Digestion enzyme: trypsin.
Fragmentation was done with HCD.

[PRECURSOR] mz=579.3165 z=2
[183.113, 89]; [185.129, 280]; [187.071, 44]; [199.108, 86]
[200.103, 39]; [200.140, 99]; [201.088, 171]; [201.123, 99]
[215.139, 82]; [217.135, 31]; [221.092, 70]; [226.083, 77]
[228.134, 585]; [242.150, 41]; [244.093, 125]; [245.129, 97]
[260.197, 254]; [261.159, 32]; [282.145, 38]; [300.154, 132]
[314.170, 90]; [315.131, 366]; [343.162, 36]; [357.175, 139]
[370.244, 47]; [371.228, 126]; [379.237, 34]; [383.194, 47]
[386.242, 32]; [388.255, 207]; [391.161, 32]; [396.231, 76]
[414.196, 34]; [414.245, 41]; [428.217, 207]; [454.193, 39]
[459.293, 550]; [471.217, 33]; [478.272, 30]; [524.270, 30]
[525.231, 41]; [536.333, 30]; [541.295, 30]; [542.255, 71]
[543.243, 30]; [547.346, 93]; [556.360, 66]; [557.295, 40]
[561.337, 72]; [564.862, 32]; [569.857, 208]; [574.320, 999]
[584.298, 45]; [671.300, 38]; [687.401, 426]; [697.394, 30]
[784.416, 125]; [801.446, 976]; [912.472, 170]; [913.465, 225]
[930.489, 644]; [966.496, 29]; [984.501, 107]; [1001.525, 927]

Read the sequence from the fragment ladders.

For precursor m/z 579.3165 and charge 2+: neutral mass 1156.618 Da.

y-ion ladder, read starting at the C-terminus, from H2O plus a proton (19.018):
y2 260.197: +241.179 = a mass that would fit K + L/I
y3 388.255: +128.058 = Q
y4 459.293: +71.038 = A
y5 574.320: +115.027 = D
y6 687.401: +113.081 = L/I
y7 801.446: +114.045 = N
y8 930.489: +129.043 = E
y9 1001.525: +71.036 = A
MH+ minus the last y ion: 156.10 = a mass that would fit R, or G + V

b series (read from the N-terminus; start 1.007, a proton):
b2 228.134: +227.127 = a mass that would fit A + R, or L/I + N, or Q + V
b3 357.175: +129.041 = E
b4 471.217: +114.042 = N
b5 584.298: +113.081 = L/I

The steps fix {156.10}AENLDAQ{241.179}, where a mass stands for residues that they leave open. L is written for L/I.

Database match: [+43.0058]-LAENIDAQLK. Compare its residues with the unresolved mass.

The gap of 156.10 is [+43.0058]-L, calculated 156.090.
The gap of 241.179 is LK, calculated 241.179.
Calculated mass 1156.609 Da; observed 1156.618 Da.

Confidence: near certain
Assignments: 260.197 is y(2), 388.255 is y(3), 459.293 is y(4), 574.320 is y(5), 687.401 is y(6), 801.446 is y(7), 930.489 is y(8), 1001.525 is y(9), 228.134 is b(2), 357.175 is b(3), 471.217 is b(4), 584.298 is b(5), 370.244 is y(3)-H2O, 371.228 is y(3)-NH3, 557.295 is y(5)-NH3, 784.416 is y(7)-NH3, 912.472 is y(8)-H2O, 913.465 is y(8)-NH3, 984.501 is y(9)-NH3, 454.193 is b(4)-NH3, 200.140 is a(2), 187.071 is internal DA, 200.103 is internal AQ, 201.088 is internal AE, 226.083 is internal EN-H2O, 242.150 is internal QL, 244.093 is internal EN, 300.154 is internal IDA, 315.131 is internal AEN, 343.162 is internal NID, 414.196 is internal NIDA